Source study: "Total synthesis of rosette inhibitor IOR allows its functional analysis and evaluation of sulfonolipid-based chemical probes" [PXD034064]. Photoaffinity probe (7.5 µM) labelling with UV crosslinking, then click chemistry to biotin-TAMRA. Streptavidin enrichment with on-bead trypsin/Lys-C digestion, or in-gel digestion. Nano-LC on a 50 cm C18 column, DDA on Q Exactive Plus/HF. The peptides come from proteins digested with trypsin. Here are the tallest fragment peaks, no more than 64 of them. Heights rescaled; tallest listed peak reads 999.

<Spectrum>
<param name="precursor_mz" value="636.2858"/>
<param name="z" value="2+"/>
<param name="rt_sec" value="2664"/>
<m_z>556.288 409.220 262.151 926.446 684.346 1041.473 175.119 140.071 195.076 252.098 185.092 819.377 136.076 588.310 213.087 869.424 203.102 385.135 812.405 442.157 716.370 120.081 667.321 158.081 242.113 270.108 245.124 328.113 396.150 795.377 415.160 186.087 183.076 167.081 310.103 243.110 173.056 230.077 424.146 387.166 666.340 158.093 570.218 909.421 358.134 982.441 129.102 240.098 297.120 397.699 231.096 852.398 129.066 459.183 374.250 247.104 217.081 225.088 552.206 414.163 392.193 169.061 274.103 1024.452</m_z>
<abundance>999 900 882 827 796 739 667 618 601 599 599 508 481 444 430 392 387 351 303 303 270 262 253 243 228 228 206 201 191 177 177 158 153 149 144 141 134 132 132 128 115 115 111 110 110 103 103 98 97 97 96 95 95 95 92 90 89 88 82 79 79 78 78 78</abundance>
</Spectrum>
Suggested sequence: ETDGGQQFFSR
Confidence: near certain
Chemical formula: C54H78N16O20
Calculated monoisotopic mass: 1270.5578 Da
Error: -0.6 ppm
Bond coverage: 9 of 10
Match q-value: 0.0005
Species: Echinicola pacifica
Observed mass: 1270.557 Da
Peaks accounted for: 175.119 (y1), 262.151 (y2), 409.220 (y3), 556.288 (y4), 684.346 (y5), 812.405 (y6), 869.424 (y7), 926.446 (y8), 1041.473 (y9), 231.096 (b2), 158.093 (y1-NH3), 245.124 (y2-NH3), 392.193 (y3-NH3), 666.340 (y5-H2O), 667.321 (y5-NH3), 795.377 (y6-NH3), 397.699 (y6-H2O++), 852.398 (y7-NH3), 909.421 (y8-NH3), 1024.452 (y9-NH3), 213.087 (b2-H2O), 328.113 (b3-H2O), 385.135 (b4-H2O), 442.157 (b5-H2O), 570.218 (b6-H2O), 203.102 (a2), 173.056 (int. DG), 186.087 (int. GQ), 217.081 (int. TD), 230.077 (int. DGG), 243.110 (int. GGQ), 274.103 (int. TDG), 358.134 (int. DGGQ), 120.081 (imm(F))